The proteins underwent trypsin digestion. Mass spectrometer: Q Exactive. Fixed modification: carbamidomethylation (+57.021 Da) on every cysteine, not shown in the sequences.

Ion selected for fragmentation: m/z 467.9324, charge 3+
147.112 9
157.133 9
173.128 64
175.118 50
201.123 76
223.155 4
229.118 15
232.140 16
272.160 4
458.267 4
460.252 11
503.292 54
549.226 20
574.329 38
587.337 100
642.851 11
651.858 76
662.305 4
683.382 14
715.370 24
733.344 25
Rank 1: VQ[Deamidated]TRTQIASLQR
Certainty: high
Next best: none found
Mods: deamidation on Q2 | Chemical formula: C58H104N20O20 | Theoretical neutral mass: 1400.7736 Da | Precursor error: +1.3 ppm | Matched intensity: 71% | Bonds covered: 6 of 11 | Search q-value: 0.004 | Neutral mass: 1400.775 Da | Order not fixed by the main ion series: T3-Q6, S9-Q11
Fragment ions: 587.337 y10²⁺ | 651.858 y11²⁺ | 201.123 a2 | 503.292 y4 | 175.118 y1 | 574.329 y5 | 715.370 b6 | 229.118 b2 | 642.851 y11-H2O²⁺ | 272.160 internal IAS